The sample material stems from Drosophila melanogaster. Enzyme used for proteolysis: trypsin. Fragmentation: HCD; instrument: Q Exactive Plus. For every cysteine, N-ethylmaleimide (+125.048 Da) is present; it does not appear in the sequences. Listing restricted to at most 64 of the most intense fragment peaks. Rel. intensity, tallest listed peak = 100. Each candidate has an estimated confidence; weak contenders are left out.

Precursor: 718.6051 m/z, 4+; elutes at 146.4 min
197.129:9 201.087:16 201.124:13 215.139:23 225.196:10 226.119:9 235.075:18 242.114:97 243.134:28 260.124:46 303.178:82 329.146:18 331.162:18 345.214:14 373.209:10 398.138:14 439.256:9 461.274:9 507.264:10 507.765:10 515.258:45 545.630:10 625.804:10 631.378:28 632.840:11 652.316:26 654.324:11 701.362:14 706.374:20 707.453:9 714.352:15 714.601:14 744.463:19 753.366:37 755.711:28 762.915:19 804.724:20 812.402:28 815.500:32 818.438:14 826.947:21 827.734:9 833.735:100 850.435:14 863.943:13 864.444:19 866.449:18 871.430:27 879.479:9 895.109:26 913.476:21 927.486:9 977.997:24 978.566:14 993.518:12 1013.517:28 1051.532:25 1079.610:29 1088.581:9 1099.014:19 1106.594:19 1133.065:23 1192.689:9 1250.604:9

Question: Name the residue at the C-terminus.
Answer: Residue: arginine (R).

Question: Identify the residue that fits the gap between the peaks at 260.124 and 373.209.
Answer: The observed gap, 113.085, agrees with the residue mass of leucine or isoleucine (L/I), 113.084.

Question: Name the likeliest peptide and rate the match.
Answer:
- STAISM(+15.99)YFEVEEKDLVFITHPDQR | confident, 99%

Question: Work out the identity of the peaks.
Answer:
197.129 int(IT-H2O)
201.124 int(IS)
215.139 int(IT)
235.075 int(SM(+15.99))
242.114 b3-H2O
260.124 b3
303.178 y2
345.214 a4
373.209 b4
398.138 int(SM(+15.99)Y)
461.274 int(VFIT)
507.264 y8++
507.765 y8++ iso1
515.258 y4
652.316 y5
701.362 y17+++
714.352 precursor-NH3++++
714.601 precursor-NH3++++ iso1
753.366 y6
755.711 y18+++
804.724 y19+++
833.735 y20+++
863.943 y14++
864.444 y14++ iso1
866.449 y7
871.430 y21+++
895.109 y22+++
913.476 y15++
977.997 y16++
1013.517 y8
1051.532 y17++
1133.065 y18++

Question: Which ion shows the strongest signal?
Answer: m/z 833.735, ion y20+++, the last 20 residues (SMYFEVEEKDLVFITHPDQR), charge 3+.

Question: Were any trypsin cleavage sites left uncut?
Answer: 1; cleavage was missed after K13.